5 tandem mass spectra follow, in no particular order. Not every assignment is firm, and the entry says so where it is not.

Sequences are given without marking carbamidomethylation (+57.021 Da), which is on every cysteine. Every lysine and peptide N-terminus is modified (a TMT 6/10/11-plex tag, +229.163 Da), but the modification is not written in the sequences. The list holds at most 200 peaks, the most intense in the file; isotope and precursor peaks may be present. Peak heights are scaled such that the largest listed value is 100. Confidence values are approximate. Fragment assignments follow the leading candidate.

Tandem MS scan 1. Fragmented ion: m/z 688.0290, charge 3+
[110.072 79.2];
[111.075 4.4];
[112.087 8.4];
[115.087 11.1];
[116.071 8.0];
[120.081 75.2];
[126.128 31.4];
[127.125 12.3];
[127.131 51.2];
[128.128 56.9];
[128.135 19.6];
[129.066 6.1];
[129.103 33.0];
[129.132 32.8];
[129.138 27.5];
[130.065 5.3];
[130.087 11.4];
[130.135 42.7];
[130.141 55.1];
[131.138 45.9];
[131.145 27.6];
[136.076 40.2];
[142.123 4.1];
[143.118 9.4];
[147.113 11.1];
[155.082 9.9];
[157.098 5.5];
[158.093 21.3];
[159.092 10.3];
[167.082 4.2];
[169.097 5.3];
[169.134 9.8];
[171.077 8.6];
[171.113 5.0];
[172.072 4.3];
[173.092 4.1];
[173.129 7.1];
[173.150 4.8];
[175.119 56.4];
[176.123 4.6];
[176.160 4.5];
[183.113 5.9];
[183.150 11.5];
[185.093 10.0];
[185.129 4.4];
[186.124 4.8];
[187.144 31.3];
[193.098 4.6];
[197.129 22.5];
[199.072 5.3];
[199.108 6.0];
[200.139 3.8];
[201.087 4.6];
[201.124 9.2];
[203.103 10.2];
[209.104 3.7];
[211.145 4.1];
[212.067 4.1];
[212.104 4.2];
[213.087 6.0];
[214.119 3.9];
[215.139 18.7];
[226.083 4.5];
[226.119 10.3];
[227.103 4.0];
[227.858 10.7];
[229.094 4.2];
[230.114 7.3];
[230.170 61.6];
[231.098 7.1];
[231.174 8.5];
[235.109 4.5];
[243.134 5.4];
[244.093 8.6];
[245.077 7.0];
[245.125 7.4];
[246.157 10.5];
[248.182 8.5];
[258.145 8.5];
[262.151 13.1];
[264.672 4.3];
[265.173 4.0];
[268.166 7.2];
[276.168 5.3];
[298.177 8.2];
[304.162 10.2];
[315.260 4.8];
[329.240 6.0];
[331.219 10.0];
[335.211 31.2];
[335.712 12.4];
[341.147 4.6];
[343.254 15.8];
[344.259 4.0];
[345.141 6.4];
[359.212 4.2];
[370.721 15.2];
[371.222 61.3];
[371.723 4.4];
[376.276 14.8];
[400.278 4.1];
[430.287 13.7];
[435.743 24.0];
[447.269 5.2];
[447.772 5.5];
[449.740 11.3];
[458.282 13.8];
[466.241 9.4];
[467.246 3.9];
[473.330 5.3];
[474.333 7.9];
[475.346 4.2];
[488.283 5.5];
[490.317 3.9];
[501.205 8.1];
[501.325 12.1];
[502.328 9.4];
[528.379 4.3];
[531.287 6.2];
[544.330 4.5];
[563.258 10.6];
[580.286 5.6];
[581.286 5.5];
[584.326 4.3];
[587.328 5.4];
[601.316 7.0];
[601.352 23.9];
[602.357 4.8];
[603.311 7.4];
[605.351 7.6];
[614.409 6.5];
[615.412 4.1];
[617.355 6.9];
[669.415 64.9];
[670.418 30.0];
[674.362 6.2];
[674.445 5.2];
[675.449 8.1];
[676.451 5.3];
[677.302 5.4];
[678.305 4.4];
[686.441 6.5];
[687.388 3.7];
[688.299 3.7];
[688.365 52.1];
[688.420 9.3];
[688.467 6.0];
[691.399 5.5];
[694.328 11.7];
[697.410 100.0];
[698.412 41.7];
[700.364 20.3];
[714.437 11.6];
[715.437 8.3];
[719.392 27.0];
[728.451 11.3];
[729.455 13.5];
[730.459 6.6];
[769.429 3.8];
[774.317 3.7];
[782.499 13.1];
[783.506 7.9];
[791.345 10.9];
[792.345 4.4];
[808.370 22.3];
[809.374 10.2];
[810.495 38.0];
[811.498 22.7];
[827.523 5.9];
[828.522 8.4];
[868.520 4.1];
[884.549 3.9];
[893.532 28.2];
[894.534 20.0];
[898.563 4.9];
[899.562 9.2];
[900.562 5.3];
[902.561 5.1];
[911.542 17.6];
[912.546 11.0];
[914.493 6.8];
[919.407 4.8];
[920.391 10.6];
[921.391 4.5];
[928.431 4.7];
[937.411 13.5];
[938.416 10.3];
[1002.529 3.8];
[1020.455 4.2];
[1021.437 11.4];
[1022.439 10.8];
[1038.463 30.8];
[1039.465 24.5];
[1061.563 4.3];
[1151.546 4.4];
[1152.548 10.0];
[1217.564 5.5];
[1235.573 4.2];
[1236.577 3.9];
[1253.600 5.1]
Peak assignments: none made
Proposed sequence: not identified
Precursor neutral mass: 2061.065 Da

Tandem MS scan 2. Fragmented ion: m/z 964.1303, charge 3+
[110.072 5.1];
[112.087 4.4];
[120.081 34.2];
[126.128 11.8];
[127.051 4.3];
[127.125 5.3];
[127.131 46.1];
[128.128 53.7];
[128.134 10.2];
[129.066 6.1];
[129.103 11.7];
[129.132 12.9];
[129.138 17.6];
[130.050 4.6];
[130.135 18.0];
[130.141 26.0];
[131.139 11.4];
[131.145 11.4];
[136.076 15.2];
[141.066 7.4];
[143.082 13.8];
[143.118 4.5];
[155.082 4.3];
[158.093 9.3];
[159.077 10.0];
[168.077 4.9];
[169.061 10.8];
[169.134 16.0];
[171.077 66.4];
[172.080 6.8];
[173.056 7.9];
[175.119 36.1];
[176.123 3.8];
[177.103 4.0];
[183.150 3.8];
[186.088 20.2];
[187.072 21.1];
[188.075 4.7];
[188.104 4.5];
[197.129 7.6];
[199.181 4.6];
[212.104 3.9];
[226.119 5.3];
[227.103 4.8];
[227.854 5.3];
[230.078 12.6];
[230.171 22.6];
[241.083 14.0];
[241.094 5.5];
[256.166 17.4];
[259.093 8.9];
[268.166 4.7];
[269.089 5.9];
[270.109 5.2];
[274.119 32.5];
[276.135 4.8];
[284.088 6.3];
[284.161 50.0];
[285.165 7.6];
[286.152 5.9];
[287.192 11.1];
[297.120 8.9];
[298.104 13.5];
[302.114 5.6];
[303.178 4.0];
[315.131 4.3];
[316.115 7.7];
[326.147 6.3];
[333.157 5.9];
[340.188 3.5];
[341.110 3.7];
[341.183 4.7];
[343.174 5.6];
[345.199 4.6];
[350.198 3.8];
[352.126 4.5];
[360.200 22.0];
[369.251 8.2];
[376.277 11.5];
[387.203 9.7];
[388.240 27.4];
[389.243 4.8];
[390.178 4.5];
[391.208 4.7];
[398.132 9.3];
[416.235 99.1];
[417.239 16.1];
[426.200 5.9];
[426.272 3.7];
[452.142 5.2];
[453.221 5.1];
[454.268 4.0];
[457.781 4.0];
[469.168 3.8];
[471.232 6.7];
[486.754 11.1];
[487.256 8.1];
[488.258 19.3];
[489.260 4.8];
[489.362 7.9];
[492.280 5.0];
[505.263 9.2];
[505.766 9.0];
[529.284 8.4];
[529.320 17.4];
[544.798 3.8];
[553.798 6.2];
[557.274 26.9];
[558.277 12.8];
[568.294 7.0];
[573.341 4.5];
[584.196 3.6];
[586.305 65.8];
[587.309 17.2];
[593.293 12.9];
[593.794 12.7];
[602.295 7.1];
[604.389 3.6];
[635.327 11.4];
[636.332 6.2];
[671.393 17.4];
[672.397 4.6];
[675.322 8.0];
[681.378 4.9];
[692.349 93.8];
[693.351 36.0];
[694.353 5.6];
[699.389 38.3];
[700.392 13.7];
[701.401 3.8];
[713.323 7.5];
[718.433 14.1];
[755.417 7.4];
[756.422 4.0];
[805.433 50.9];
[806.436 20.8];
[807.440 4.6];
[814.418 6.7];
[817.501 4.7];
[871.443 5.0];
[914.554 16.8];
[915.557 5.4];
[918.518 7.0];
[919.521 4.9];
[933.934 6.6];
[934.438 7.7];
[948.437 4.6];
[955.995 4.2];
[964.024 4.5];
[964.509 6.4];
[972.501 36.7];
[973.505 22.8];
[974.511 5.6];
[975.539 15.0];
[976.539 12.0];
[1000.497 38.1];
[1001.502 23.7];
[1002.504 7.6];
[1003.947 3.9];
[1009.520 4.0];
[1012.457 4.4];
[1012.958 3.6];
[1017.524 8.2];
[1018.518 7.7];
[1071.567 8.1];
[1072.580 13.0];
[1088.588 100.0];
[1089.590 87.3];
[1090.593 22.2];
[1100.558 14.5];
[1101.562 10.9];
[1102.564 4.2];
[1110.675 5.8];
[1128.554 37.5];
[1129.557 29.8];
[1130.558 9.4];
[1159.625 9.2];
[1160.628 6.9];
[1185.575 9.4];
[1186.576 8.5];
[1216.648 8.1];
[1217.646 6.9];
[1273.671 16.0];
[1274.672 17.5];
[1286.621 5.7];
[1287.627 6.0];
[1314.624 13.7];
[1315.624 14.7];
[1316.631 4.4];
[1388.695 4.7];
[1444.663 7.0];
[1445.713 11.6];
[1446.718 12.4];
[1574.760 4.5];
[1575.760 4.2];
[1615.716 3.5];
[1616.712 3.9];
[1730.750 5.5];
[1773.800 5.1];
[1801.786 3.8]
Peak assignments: 416.235 b2, 692.349 y6, 171.077 P(ox)G internal, 586.305 b4, 128.128 tag reporter, 805.433 y7, 284.161 P(ox)GL internal, 127.131 tag reporter, 699.389 b5, 1000.497 b8-H2O, 1128.554 b9-H2O, 175.119 y1, 693.351 y6 isotope, 120.081 imm F, 1129.557 b9-H2O isotope, 388.240 a2, 130.141 tag reporter, 1001.502 b8-H2O isotope, 230.171 whole tag, 360.200 y3, 187.072 GE internal, 806.436 y7 isotope, 186.088 QG internal, 488.258 y4, 130.135 tag reporter, 129.138 tag reporter, 671.393 a5, 587.309 b4 isotope, 417.239 b2 isotope, 975.539 y9, 1315.624 b11-H2O isotope, 241.083 EE-H2O internal, 143.082 P(ox)G-CO internal, 700.392 b5 isotope, 1314.624 b11-H2O, 298.104 GEE-H2O internal, 129.132 tag reporter, 230.078 GDG internal, 976.539 y9 isotope, 126.128 tag reporter, 635.327 y5, 131.139 tag reporter, 131.145 tag reporter, 287.192 b1, 169.061 GE-H2O internal, 128.134 tag reporter, 159.077 GE-CO internal, 1130.558 b9-H2O 2nd isotope, 1185.575 b10-H2O, 158.093 y1-NH3, 259.093 EE internal, 297.120 QGE-H2O internal, 1186.576 b10-H2O isotope, 529.284 b3, 675.322 y6-NH3, 173.056 DG internal, 316.115 GEE internal, 285.165 y2-H2O, 1002.504 b8-H2O 2nd isotope, 918.518 y8, 568.294 b4-H2O, 172.080 P(ox)G internal isotope, 814.418 b6, 471.232 y4-NH3, 636.332 y5 isotope, 129.066 GA internal, 286.152 y2-NH3, 333.157 GFQ internal, 343.174 y3-NH3, 694.353 y6 2nd isotope, 1730.750 b16-NH3, 226.119 GAP internal, 127.125 tag reporter, 871.443 b7, 681.378 b5-H2O, 919.521 y8 isotope, 489.260 y4 isotope, 389.243 a2 isotope, 276.135 FQ internal, 188.075 GE internal isotope, 268.166 PGL internal, 807.440 y7 2nd isotope, 672.397 a5 isotope, 390.178 GFQG internal, 112.087 imm R-NH3, 1316.631 b11-H2O 2nd isotope, 315.131 QGE internal, 155.082 PG internal, 303.178 y2, 1616.712 b14-H2O isotope, 176.123 y1 isotope, 701.401 b5 2nd isotope, 1801.786 b17-NH3, 1615.716 b14-H2O
Proposed sequence: GEP(ox)GLDGFQGEEGDGGAPGLIGFQGQR
Estimated confidence: 75%
Runners-up: anything else, probability 25%
Precursor neutral mass: 2889.369 Da

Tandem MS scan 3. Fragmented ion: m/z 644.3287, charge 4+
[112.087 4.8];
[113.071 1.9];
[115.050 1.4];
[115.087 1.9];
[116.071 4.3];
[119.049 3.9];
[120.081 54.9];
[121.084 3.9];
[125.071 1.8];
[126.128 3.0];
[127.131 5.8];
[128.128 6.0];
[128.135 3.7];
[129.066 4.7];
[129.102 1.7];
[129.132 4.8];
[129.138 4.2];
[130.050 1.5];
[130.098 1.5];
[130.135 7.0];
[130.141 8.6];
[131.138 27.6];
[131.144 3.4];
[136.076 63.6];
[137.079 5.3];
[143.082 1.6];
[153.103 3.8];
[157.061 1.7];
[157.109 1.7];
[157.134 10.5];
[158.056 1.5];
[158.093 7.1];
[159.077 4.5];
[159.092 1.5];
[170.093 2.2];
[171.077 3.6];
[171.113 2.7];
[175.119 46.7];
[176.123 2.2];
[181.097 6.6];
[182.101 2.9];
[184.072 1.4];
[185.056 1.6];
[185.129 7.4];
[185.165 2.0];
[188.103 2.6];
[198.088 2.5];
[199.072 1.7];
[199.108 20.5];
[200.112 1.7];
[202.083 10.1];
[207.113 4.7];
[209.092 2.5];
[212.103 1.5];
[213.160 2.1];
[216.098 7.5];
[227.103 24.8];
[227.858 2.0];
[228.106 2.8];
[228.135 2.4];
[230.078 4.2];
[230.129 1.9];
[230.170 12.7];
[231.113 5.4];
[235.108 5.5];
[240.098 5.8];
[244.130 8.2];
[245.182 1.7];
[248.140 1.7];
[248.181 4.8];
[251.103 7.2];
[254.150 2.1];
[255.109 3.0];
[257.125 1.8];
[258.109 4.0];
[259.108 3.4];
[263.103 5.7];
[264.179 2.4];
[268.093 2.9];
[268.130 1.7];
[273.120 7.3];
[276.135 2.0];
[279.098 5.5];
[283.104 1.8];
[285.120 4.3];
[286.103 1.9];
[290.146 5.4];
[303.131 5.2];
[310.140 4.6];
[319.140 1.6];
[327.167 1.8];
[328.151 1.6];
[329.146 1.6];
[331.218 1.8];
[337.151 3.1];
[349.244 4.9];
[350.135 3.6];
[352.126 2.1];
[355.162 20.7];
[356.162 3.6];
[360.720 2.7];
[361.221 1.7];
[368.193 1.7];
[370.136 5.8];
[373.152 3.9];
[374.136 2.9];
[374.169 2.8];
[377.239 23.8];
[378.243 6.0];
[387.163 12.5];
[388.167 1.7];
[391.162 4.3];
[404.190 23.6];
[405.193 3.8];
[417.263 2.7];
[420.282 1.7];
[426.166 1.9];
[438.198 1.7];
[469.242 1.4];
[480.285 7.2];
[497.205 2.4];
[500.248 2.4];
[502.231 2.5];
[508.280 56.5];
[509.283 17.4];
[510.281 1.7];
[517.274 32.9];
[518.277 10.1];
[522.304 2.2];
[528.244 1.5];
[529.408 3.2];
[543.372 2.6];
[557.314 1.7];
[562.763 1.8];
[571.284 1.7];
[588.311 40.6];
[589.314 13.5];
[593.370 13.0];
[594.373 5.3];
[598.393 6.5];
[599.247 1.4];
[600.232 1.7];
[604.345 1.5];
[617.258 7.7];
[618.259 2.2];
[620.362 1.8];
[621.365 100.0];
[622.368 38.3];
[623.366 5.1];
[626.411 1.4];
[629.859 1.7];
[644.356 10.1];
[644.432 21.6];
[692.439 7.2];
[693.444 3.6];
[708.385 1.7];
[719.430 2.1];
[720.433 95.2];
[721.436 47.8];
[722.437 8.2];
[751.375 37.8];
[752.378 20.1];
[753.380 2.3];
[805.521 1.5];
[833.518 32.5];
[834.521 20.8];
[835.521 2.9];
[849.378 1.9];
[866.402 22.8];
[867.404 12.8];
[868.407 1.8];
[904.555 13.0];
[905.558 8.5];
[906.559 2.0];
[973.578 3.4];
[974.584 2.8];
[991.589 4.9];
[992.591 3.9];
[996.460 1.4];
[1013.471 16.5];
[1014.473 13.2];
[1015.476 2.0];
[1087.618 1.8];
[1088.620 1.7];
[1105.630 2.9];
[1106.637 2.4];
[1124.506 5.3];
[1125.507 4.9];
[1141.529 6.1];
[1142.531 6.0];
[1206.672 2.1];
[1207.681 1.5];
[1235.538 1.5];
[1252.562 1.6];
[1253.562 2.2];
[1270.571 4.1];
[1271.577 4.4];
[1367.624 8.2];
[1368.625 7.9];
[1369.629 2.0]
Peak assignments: 621.365 b3, 720.433 b4, 136.076 imm Y, 508.280 b2, 120.081 imm F, 721.436 b4 isotope, 175.119 y1, 588.311 y5, 622.368 b3 isotope, 751.375 y6, 517.274 y4, 833.518 b5, 131.138 tag reporter, 227.103 PE internal, 377.239 b1, 404.190 y3, 866.402 y7, 834.521 b5 isotope, 355.162 PEQ internal, 199.108 TP internal, 752.378 y6 isotope, 509.283 b2 isotope, 1013.471 y8, 589.314 y5 isotope, 1014.473 y8 isotope, 904.555 b6, 593.370 a3, 867.404 y7 isotope, 230.170 whole tag, 387.163 y3-NH3, 157.134 LA-CO internal, 518.277 y4 isotope, 202.083 SN internal, 130.141 tag reporter, 905.558 b6 isotope, 1367.624 y11, 722.437 b4 2nd isotope, 1368.625 y11 isotope, 617.258 PEQFD internal, 216.098 NT internal, 185.129 LA internal, 273.120 y2-NH3, 692.439 a4, 251.103 DY-CO internal, 480.285 a2, 158.093 y1-NH3, 130.135 tag reporter, 181.097 TP-H2O internal, 1141.529 y9, 378.243 b1 isotope, 1142.531 y9 isotope, 128.128 tag reporter, 240.098 EQ-H2O internal, 127.131 tag reporter, 263.103 FD internal, 279.098 DY internal, 235.108 YA internal, 290.146 y2, 594.373 a3 isotope, 1124.506 y9-NH3, 137.079 imm Y isotope, 303.131 SNT internal, 623.366 b3 2nd isotope, 991.589 b7, 349.244 a1, 1125.507 y9-NH3 isotope, 112.087 imm R-NH3, 129.132 tag reporter, 207.113 YA-CO internal, 310.140 TPE-H2O internal, 159.077 AS internal, 1271.577 y10 isotope, 391.162 QFD internal, 285.120 SNT-H2O internal, 129.138 tag reporter, 230.078 ND internal, 1270.571 y10, 258.109 EQ internal, 992.591 b7 isotope, 121.084 imm F isotope, 405.193 y3 isotope, 128.135 tag reporter, 350.135 DYA internal, 356.162 PEQ internal isotope, 693.444 a4 isotope, 973.578 b7-H2O, 131.144 tag reporter, 337.151 PEQ-H2O internal, 126.128 tag reporter, 835.521 b5 2nd isotope, 1105.630 b8, 974.584 b7-H2O isotope, 228.106 PE internal isotope, 374.169 ASNT internal, 171.113 TP-CO internal, 188.103 NT-CO internal, 198.088 NT-H2O internal, 209.092 PE-H2O internal, 502.231 PEQF internal, 500.248 y4-NH3, 497.205 FDYA internal, 228.135 IN internal, 1106.637 b8 isotope, 753.380 y6 2nd isotope, 618.259 PEQFD internal isotope, 176.123 y1 isotope, 1253.562 y10-H2O isotope, 1206.672 b9, 213.160 LV internal, 276.135 QF internal, 185.165 LV-CO internal, 1369.629 y11 2nd isotope, 1015.476 y8 2nd isotope, 906.559 b6 2nd isotope, 426.166 FDY internal, 849.378 y7-NH3, 868.407 y7 2nd isotope, 1087.618 b8-H2O, 1088.620 b8-H2O isotope, 388.167 y3-NH3 isotope, 200.112 TP internal isotope, 157.109 y1-H2O, 248.140 QF-CO internal, 571.284 y5-NH3, 328.151 TPE internal, 1252.562 y10-H2O, 1207.681 b9 isotope, 805.521 a5, 184.072 SN-H2O internal
Proposed sequence: FMLVLASNTPEQFDYAINDR as its M+1 isotope
Estimated confidence: 99%
Modifications: only the fixed ones
Matched intensity: 88%
Precursor neutral mass: 2573.286 Da (M+1 peak)
Residues the ladder does not order: none

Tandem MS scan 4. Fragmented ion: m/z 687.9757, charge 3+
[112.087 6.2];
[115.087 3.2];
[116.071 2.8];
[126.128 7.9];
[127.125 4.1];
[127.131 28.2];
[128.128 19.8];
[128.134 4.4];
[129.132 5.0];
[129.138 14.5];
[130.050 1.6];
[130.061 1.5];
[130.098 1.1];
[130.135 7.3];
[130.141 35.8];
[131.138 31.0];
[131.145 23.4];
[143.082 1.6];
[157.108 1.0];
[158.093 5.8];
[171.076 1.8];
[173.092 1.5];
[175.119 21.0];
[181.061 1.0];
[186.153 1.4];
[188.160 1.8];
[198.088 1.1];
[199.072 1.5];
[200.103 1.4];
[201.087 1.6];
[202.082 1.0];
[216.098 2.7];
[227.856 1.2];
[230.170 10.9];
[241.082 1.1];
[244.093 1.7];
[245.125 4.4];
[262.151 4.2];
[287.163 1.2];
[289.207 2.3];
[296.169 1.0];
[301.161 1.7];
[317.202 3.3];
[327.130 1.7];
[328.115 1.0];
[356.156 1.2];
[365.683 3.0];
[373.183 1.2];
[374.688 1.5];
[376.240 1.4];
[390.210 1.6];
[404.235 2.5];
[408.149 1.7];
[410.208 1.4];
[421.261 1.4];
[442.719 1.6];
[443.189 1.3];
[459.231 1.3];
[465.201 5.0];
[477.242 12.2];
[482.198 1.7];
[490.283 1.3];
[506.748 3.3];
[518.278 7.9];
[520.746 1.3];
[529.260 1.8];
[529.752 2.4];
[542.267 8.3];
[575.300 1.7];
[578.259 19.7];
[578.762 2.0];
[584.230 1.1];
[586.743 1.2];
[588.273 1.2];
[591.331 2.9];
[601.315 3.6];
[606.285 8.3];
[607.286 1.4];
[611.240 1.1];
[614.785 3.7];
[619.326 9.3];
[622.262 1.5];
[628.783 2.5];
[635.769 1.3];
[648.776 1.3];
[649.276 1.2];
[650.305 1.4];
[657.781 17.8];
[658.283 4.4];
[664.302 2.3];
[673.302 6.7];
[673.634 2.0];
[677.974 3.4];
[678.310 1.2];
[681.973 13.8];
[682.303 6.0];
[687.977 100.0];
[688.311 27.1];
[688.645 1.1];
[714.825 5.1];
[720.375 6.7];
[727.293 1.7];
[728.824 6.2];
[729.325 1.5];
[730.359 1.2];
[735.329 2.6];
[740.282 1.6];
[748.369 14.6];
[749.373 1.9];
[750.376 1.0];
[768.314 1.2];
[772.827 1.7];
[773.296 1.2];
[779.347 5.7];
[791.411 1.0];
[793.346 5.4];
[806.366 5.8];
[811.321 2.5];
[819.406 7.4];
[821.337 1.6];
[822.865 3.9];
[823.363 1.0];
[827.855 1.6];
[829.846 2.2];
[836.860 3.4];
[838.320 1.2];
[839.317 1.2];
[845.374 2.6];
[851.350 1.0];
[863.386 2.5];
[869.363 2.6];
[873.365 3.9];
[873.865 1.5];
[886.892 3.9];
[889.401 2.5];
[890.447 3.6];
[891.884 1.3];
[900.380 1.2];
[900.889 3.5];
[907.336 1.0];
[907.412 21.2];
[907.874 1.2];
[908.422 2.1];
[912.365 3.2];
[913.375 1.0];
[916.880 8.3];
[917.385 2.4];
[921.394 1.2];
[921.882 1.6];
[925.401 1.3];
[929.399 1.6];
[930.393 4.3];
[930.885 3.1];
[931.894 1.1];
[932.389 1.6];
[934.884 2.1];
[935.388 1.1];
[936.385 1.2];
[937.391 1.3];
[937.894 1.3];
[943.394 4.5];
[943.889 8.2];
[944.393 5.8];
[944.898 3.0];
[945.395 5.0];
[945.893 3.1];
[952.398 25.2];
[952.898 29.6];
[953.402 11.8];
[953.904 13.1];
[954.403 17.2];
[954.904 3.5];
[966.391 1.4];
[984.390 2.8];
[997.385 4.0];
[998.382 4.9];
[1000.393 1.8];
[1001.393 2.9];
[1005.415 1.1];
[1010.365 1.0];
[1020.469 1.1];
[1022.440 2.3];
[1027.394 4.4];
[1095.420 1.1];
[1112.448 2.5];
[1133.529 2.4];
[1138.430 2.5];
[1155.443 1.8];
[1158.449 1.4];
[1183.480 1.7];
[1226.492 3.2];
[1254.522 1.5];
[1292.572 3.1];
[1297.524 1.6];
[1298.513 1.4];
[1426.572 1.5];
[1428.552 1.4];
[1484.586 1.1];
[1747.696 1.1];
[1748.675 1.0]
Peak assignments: none made
Proposed sequence: not identified
Precursor neutral mass: 2060.905 Da

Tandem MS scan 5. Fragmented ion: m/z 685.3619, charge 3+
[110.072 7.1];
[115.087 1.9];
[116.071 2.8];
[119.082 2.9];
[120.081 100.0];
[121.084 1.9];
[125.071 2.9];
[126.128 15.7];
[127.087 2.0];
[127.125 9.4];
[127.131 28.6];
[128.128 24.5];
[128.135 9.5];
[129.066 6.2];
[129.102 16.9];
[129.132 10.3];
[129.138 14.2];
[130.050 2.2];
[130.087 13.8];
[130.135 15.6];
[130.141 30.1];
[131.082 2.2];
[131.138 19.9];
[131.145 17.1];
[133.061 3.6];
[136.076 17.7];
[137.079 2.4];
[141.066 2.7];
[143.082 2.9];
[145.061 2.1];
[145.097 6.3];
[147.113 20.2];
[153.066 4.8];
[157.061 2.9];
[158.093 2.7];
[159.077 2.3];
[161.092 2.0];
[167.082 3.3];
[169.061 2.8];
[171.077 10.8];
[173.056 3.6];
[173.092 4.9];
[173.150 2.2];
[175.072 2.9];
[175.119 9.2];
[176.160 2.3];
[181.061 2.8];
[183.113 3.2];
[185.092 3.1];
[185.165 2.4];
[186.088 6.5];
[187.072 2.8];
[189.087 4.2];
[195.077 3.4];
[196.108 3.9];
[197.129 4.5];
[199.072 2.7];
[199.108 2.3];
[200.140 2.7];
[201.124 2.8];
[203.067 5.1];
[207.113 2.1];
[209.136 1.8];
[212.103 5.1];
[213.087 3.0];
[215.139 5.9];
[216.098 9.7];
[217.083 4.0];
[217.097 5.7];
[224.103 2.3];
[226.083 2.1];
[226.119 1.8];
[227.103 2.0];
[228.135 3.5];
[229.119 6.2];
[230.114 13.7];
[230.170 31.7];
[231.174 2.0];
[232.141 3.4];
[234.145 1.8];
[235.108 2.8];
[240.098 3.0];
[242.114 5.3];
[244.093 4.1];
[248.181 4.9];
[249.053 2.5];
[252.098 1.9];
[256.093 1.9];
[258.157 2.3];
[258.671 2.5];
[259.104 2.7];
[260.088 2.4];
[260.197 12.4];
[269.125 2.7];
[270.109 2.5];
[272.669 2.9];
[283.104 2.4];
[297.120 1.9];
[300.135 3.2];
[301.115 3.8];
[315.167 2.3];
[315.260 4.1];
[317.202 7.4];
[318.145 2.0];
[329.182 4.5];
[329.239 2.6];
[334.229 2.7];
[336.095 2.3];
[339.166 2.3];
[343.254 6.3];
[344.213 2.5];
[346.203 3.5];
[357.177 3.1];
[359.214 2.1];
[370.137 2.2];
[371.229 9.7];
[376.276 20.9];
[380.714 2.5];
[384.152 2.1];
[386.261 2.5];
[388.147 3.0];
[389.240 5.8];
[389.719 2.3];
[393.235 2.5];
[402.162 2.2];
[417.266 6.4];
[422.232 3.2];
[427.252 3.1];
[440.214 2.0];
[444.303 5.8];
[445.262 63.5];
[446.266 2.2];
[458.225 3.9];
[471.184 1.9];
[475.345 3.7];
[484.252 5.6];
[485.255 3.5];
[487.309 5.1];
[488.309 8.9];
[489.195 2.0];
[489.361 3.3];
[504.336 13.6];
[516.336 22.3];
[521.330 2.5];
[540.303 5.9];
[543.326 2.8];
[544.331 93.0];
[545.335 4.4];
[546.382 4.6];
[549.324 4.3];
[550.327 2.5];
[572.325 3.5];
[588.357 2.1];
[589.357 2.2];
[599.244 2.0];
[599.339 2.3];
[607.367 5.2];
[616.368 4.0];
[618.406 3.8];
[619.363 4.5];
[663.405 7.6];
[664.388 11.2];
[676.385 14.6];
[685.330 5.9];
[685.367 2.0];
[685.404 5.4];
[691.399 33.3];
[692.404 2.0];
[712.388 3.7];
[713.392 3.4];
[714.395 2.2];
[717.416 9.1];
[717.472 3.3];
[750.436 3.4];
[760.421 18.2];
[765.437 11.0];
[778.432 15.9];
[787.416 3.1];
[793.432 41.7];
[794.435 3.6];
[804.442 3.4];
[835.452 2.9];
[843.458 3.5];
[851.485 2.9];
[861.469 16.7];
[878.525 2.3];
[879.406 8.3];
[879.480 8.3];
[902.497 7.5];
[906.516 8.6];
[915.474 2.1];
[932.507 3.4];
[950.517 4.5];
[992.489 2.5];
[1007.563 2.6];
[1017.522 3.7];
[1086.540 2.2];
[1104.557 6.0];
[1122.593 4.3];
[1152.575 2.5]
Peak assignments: 793.432 b5, 230.170 whole tag, 130.141 tag reporter, 127.131 tag reporter, 128.128 tag reporter, 376.276 y1, 131.138 tag reporter, 136.076 imm Y, 131.145 tag reporter, 126.128 tag reporter, 130.135 tag reporter, 676.385 y4, 129.138 tag reporter, 504.336 y2, 664.388 b4, 765.437 a5, 129.132 tag reporter, 128.135 tag reporter, 127.125 tag reporter, 906.516 b6, 343.254 b1, 444.303 b2, 607.367 b3, 487.309 y2-NH3, 619.363 y3, 1122.593 b8, 315.260 a1, 794.435 b5 isotope, 804.442 y5, 932.507 y6, 787.416 y5-NH3, 1007.563 b7, 137.079 imm Y isotope, 878.525 a6, 589.357 b3-H2O, 915.474 y6-NH3, 685.367 parent 3+, 231.174 whole tag isotope
Proposed sequence: ITYGEITDQQGN(deam)QK
Estimated confidence: 98%
Modifications: deamidation on N12
Matched intensity: 30%
Precursor neutral mass: 2053.064 Da
Residues the ladder does not order: none

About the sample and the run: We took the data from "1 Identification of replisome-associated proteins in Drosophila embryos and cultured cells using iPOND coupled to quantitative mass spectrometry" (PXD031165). The sample derives from Drosophila melanogaster. The sample: extract: iPOND streptavidin pull-down of EdU-labelled nascent chromatin; multiplexed conditions: EdU pulse and thymidine chase replicates. Cleaved with trypsin. Fragmentation technique: HCD.